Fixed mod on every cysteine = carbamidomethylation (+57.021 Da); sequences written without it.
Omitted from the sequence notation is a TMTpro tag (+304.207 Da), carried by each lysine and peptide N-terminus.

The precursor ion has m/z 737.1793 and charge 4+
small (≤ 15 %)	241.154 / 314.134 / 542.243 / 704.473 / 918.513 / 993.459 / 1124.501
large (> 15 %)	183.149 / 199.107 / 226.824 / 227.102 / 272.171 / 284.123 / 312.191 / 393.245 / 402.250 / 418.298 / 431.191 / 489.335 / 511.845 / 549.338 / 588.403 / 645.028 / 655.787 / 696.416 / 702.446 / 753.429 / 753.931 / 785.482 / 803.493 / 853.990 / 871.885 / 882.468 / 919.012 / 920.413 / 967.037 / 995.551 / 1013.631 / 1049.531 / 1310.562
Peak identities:
199.107: int. TP
227.102: int. PE
312.191: int. TPI
314.134: int. PES
418.298: b1
489.335: b2
542.243: int. PESLD
588.403: b3
645.028: y14^3
696.416: y9^2
702.446: b4
704.473: y3
753.931: y10^2
785.482: b5-18
803.493: b5
853.990: y12^2
918.513: y13^2
919.012: y13^2 isotope
967.037: y14^2
1013.631: b7
Candidate peptides:
1. LAVNTPIPESLDFLNAELPKR: 0.98
Elemental formula: C122[13C]14H223N29[15N]4O38; Calculated monoisotopic mass: 2944.6883 Da; Error: -0.1 ppm; Intensity explained: 56%; Source protein: Metallopeptidase (Bd3547, Q6MHJ4); Location: 274-294; Organism: Bdellovibrio bacteriovorus; Precursor neutral mass: 2944.688 Da
Likely co-fragmented peptide: IMFGEILPGEFVGEMGHFNHEPR (4+), giving y2 272.171, b2 549.338, b4 753.429, b5 882.468, y8 993.459, b6 995.551, y9 1124.501, y11 1310.562

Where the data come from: The analysed material came from Bdellovibrio bacteriovorus HD100. Recorded for this sample: strain: HD100 and K-12 MG1655; material: cell pellet; genotype: wild type; medium: Ca/HEPES buffer. Digestion protease: trypsin. Run on Orbitrap Fusion Lumos.